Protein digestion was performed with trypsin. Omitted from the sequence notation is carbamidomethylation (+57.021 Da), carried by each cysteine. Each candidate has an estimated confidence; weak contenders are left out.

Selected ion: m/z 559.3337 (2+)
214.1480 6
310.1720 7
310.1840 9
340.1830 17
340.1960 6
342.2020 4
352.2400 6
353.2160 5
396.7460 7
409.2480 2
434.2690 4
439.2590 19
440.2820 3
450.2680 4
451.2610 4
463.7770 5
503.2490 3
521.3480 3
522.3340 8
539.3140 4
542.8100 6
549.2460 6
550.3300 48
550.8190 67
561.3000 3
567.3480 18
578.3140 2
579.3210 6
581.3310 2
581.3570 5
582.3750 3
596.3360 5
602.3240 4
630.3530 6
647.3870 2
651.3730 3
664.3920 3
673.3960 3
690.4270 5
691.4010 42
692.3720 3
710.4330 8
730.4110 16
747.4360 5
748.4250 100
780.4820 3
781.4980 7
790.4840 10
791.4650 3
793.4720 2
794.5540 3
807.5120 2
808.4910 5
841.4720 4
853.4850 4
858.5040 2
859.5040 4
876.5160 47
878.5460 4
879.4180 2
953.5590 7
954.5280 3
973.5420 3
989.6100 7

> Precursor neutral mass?
Evaluating 2 × (m/z − 1.00728) gives 1116.653 Da.

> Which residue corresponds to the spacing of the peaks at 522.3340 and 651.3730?
Subtraction gives 129.0390, which matches the residue mass of glutamate (E) (129.0426).

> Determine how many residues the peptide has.
The peptide has 9 residues.

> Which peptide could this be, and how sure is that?
QLKPELVYK [firm]

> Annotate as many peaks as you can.
y6 at 748.4250 | prec-17(2+) at 550.8190 | prec-18(2+) at 550.3300 | y7 at 876.5160 | b6-18 at 691.4010 | int PELV at 439.2590 | y6-18 at 730.4110 | b7-18 at 790.4840 | y4 at 522.3340 | y2 at 310.1720 | y8 at 989.6100 | b8-18 at 953.5590 | b3-18 at 352.2400 | b5-17 at 579.3210 | b7 at 808.4910 | b3-17 at 353.2160 | b5 at 596.3360 | y7-17 at 859.5040 | int ELV at 342.2020 | b4-17 at 450.2680 | y5 at 651.3730 | b7-17 at 791.4650 | b8-17 at 954.5280 | y7-18 at 858.5040 | y3 at 409.2480

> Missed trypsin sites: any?
No missed cleavages.

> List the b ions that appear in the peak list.
b5 and b7.

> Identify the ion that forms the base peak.
The peak at m/z 748.4250 is assigned to y6, which represents the last 6 residues (PELVYK), charge 1+.